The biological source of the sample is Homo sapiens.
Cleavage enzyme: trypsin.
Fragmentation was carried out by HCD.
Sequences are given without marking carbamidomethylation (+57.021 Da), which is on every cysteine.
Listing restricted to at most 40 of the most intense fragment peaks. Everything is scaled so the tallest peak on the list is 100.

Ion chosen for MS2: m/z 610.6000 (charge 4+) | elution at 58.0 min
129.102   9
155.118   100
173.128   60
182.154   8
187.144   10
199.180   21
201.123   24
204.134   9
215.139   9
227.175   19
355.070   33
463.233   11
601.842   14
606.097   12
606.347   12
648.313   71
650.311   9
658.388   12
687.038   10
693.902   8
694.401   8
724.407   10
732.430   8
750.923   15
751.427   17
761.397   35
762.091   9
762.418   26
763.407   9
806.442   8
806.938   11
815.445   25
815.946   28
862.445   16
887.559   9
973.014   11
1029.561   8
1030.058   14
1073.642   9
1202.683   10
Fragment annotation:
- 204.134: y2 +GK
- 463.233: y4 +MQ
- 648.313: y6 +GQ
- 761.397: y7 +I
- 862.445: y8 +T
- 973.014: y18^2+
- 1029.561: y19^2+ +L
- 724.407: y20^3+ +L
- 762.091: y21^3+ +L
- 129.102: y1-H2O
- 606.097: precursor-H2O^4+
- 606.347: precursor-H2O^4+ 13C
- 1030.058: y19^2+ 13C
Candidate: [Acetyl]-LLLLAGVDRLDKDLTIGQMQGK (90%)
Modifications: acetylation on the N-terminus; Molecular formula: C107H187N29O33S; Mass error: +5.8 ppm; Share of listed intensity explained: 31%; Bonds covered: 9 of 21; Source protein: Protein phosphatase methylesterase 1 (PPME1, Q9Y570); Residues: 317-338; Precursor neutral mass: 2438.371 Da